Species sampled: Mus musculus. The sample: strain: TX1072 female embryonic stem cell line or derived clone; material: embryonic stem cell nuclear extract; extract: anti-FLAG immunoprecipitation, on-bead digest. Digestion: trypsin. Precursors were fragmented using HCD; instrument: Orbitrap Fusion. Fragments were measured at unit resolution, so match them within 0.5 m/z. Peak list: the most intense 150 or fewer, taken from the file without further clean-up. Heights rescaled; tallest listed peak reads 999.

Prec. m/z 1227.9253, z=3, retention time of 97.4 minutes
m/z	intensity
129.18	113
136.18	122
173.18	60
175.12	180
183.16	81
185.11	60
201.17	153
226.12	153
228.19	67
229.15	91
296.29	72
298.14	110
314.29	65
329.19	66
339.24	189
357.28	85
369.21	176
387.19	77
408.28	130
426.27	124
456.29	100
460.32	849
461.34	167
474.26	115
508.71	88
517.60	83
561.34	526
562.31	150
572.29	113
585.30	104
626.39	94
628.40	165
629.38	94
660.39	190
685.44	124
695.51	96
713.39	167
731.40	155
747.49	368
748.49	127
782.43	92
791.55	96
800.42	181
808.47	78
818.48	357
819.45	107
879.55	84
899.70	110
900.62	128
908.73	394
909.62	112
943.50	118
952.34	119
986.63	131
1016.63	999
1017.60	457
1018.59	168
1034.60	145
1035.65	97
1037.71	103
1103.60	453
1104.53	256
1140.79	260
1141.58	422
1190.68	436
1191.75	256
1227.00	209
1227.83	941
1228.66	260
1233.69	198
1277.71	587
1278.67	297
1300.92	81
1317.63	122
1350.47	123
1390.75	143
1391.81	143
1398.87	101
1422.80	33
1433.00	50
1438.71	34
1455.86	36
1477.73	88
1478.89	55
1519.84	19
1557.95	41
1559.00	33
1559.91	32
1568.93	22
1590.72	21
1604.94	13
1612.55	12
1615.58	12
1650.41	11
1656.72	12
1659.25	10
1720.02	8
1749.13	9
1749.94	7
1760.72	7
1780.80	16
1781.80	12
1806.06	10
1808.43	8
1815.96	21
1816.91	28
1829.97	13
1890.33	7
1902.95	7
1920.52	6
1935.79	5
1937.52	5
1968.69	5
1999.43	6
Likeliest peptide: DISASEGASPASLMAMGTTSPQLSLSSSPTASVTPSTR via the M+1 peak
Assignment confidence: medium, 75%
Alternative assignments: DISASEGASPASLMAMGTTSPQ[Deamidated]LSLSSSPTASVTPSTR [very low, 10%]
Taxon: Mus musculus; Measured neutral mass: 3680.754 Da (M+1 peak)
Assigned peaks for the first candidate: 175.12 [y1], 460.32 [y4], 561.34 [y5], 747.49 [y7], 818.48 [y8], 1016.63 [y10], 1103.60 [y11], 1190.68 [y12], 1277.71 [y13], 1390.75 [y14], 1477.73 [y15], 1815.96 [y18], 908.73 [y18++], 1902.95 [y19], 952.34 [y19++], 229.15 [b2], 387.19 [b4], 474.26 [b5], 731.40 [b8], 986.63 [b11], 1317.63 [b14], 173.18 [y3-H2O++], 298.14 [b3-H2O], 369.21 [b4-H2O], 456.29 [b5-H2O], 585.30 [b6-H2O], 713.39 [b8-H2O], 201.17 [a2], 660.39 [y6 or b7], 800.42 [b9-H2O or y8-H2O], 461.34 [y4 isotope], 562.31 [y5 isotope], 748.49 [y7 isotope], 819.45 [y8 isotope], 1017.60 [y10 isotope], 1104.53 [y11 isotope], 1191.75 [y12 isotope], 1278.67 [y13 isotope], 1391.81 [y14 isotope], 1478.89 [y15 isotope], 1816.91 [y18 isotope]